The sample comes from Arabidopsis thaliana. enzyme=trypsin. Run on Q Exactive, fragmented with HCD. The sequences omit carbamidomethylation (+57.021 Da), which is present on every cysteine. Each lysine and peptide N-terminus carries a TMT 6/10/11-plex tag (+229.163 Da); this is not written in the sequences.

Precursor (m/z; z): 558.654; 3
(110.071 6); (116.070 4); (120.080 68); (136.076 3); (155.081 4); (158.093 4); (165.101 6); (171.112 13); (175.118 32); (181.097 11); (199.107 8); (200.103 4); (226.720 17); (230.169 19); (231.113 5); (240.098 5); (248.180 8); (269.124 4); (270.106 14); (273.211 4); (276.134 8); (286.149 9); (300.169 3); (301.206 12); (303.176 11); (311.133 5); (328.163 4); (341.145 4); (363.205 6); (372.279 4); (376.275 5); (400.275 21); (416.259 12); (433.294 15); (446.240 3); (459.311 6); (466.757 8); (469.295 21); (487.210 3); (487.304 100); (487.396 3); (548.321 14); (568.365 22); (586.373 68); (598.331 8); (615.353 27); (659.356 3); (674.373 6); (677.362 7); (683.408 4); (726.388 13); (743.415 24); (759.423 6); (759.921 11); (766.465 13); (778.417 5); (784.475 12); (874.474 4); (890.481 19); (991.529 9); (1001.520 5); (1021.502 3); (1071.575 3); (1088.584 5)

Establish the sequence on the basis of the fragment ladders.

The precursor sits at m/z 558.654 with charge 3+, so the neutral mass is 1672.940 Da.

y ions read from the C-terminal end; the starting point is water plus a proton (19.018):
y1 175.118: +156.100 = R
y2 303.176: +128.058 = Q
y3 416.259: +113.083 = L/I
y5 615.353: +199.094 = a gap that could be A + Q
y6 743.415: +128.062 = Q
y7 890.481: +147.066 = F
y8 991.529: +101.048 = T
y9 1088.584: +97.055 = P
Taking the last y ion from MH+ leaves 585.36 = a gap that this step does not resolve

b ladder from the N-terminus, baseline proton = 1.007:
b1 301.206: +300.199 = A with the terminal +229.16
b2 400.275: +99.069 = V
b3 487.304: +87.029 = S
b4 586.373: +99.069 = V
b6 784.475: +198.102 = a gap that could be P + T

The steps fix AVSVPTFQ[199.094]LQR, where a mass stands for residues that they leave open. Each L may be isoleucine.

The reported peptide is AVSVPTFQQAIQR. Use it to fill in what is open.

199.094 Da is QA, whose residues add up to 199.096.
Calculated mass 1672.946 Da; observed 1672.940 Da.

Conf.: 99%
Matched peaks: 120.080 -> imm F, 158.093 -> y1-NH3, 171.112 -> int PT-CO, 175.118 -> y1, 181.097 -> int PT-H2O, 199.107 -> int PT, 200.103 -> int QA, 230.169 -> whole tag, 273.211 -> a1, 276.134 -> int FQ, 286.149 -> y2-NH3, 301.206 -> b1, 303.176 -> y2, 328.163 -> int QQA, 372.279 -> a2, 400.275 -> b2, 416.259 -> y3, 459.311 -> a3, 469.295 -> b3-H2O, 487.304 -> b3, 568.365 -> b4-H2O, 586.373 -> b4, 598.331 -> y5-NH3, 615.353 -> y5, 726.388 -> y6-NH3, 743.415 -> y6, 766.465 -> b6-H2O, 784.475 -> b6, 890.481 -> y7, 991.529 -> y8, 1088.584 -> y9